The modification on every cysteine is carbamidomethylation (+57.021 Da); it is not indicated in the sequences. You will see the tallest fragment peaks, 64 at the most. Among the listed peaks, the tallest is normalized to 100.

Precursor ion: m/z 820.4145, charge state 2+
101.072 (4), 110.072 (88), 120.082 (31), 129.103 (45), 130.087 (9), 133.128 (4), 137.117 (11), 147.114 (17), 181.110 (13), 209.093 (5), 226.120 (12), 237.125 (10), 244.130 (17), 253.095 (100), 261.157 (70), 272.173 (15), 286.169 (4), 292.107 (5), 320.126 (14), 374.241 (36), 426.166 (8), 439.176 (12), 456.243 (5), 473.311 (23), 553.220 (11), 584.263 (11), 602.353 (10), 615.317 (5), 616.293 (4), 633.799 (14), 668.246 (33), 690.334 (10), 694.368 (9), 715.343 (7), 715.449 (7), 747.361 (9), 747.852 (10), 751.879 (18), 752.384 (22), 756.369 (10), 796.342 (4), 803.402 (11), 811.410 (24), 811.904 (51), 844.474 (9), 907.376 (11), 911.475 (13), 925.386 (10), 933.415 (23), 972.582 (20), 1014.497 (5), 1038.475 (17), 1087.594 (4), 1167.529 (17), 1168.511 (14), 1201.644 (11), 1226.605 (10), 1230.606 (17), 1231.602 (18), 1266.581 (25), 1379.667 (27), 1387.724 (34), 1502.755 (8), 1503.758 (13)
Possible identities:
#1 HDWNDKEIEVLNK (0.99)
Modified residues: none; Explained intensity: 75%; Precursor neutral mass: 1638.814 Da; Order not fixed by the main ion series: none
Fragment ions: imm(H) 110.072; y1-H2O 129.103; y1-NH3 130.087; y1 147.114; y2-NH3 244.130; b2 253.095; y2 261.157; y3 374.241; b3 439.176; y4 473.311; b4 553.220; b9++ 584.263; y5 602.353; b10++ 633.799; b5 668.246; b11++ 690.334; y11++ 694.368; y6 715.449; b12++ 747.361; y12++ 751.879; y12++ isotope 752.384; b6 796.342; precursor-H2O++ 811.410; precursor-NH3++ 811.904; y7 844.474; b7-H2O 907.376; b7 925.386; y8 972.582; b8 1038.475; y9 1087.594; b9 1167.529; y10 1201.644; b10 1266.581; b11 1379.667; y11 1387.724; y12 1502.755; y12 isotope 1503.758

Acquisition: Taxonomy: Homo sapiens. Experimental condition: extract: whole proteome; method: triplex SILAC (light/medium/heavy), basic reversed-phase fractionation, Q Exactive; silac mix: light DMSO, medium lenalidomide 1 uM, heavy lenalidomide 10 uM; fraction: 16. The method of fragmentation was HCD.